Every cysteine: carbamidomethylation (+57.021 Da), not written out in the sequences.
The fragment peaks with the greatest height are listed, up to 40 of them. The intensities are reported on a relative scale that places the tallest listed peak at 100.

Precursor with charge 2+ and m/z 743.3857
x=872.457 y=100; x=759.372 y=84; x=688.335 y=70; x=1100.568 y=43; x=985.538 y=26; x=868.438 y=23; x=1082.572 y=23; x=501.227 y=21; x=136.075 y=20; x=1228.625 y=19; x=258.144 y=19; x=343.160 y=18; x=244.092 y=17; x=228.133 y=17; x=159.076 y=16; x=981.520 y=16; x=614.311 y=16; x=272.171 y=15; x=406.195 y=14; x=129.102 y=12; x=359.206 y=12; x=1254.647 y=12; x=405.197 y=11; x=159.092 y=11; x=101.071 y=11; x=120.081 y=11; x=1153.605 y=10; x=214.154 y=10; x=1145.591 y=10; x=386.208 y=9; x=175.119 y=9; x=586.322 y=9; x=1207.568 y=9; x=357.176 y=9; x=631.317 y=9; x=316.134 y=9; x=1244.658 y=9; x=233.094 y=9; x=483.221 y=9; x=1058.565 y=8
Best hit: SAVQDILAGNSASPR - confident, 99%
PTMs: none
Molecular formula: C61H104N20O23
Monoisotopic mass: 1484.7583 Da
Precursor error: -1.0 ppm
Explained intensity: 74%
Protein match: HTH cro/C1-type domain-containing protein (RL3948A, Q1MC92)
Residues: 35-49
Organism: Rhizobium johnstonii
Order not shown by the fragments: S1-A2, N10-A12
Fragment assignments: imm. Q = 101.071; b2 = 159.076; y1 = 175.119; internal VQ = 228.133; internal QD = 244.092; b3 = 258.144; y2 = 272.171; internal VQD = 343.160; internal QDI = 357.176; y3 = 359.206; b4 = 386.208; b5-H2O = 483.221; b5 = 501.227; a6 = 586.322; b6 = 614.311; y6 = 631.317; y7 = 688.335; y8 = 759.372; y9 = 872.457; y10 = 985.538; y11-H2O = 1082.572; y11 = 1100.568; y12 = 1228.625

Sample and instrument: The proteins had been digested by trypsin. Spectra were acquired by HCD fragmentation; the instrument was Orbitrap Exploris 480.